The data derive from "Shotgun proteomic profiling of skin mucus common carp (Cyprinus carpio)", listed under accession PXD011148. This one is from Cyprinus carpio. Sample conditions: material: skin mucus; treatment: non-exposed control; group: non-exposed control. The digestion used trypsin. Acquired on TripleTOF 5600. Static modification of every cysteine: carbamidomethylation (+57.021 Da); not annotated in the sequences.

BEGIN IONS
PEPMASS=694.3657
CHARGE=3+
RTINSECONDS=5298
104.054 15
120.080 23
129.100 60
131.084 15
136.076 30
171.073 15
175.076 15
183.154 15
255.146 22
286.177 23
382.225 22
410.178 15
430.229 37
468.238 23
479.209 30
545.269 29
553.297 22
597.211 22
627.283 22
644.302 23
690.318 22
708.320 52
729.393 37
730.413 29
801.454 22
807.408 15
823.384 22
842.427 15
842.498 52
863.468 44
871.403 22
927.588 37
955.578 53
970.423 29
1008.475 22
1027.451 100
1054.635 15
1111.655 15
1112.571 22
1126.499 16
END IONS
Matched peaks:
545.27	y5
708.32	y6 +Y
970.42	y8 +FD
1027.45	y9 +G
1126.50	y10 +V
729.39	b7
842.50	b8 +L
955.58	b9 +I
1054.64	b10 +V
1111.66	b11 +G
255.15	y2-NH3
690.32	y6-H2O
120.08	F immonium
136.08	Y immonium
Match: RPFGISALIVGFDYDGTPR
Match confidence: good, 90%
Mods: none; Intensity explained: 44%; Observed mass: 2080.075 Da; Residues the ladder does not order: R1-A7, F12-D13, D15-R19